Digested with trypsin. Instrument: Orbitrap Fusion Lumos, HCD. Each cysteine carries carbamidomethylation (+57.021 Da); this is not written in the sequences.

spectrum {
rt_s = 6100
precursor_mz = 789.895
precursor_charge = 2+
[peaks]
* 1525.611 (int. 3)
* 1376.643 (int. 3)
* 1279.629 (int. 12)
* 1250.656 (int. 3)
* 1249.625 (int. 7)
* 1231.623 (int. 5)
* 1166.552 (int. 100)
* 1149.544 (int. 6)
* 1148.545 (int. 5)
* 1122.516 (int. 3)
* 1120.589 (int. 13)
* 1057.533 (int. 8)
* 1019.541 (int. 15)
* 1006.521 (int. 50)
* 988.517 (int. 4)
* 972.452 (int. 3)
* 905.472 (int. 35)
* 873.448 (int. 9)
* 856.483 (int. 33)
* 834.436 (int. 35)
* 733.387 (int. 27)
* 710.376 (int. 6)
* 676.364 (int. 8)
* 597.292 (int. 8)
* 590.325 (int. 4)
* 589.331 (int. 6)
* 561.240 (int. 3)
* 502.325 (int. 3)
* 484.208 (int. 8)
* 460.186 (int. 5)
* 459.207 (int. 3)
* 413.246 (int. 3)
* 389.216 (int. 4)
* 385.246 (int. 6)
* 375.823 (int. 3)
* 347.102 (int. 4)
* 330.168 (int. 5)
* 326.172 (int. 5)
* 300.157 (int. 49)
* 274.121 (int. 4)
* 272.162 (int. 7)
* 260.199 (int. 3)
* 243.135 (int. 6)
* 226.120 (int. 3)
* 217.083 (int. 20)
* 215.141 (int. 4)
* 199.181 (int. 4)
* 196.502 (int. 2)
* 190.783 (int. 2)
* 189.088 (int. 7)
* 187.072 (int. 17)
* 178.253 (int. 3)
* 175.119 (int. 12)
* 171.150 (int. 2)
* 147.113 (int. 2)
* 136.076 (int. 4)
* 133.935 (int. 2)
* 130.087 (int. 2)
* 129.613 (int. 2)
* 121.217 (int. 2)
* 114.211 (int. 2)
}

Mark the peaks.
ion	m/z
y11	1166.55
y10	1006.52
b3	300.16
y9	905.47
y8	834.44
y7	733.39
b2	187.07
y1	175.12
y12	1279.63
y6	676.36
a3	272.16
internal-EL	243.14
y11-H2O M+1	1149.54
y5	589.33
y11-H2O	1148.55
y3	389.22
y10-H2O	988.52
internal-IC	274.12
internal-EL-CO	215.14
b10-H2O	972.45

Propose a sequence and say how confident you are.
GELICTATGSSLVDR [almost certain, 99%]

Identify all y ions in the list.
y1, y3, y5, y6, y7, y8, y9, y10, y11 and y12.

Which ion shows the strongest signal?
Peak m/z 1166.552 -> y11: the last 11 residues (CTATGSSLVDR), charge 1+.

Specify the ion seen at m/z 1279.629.
The peak at m/z 1279.629 belongs to y12, i.e. the last 12 residues (ICTATGSSLVDR), charge 1+.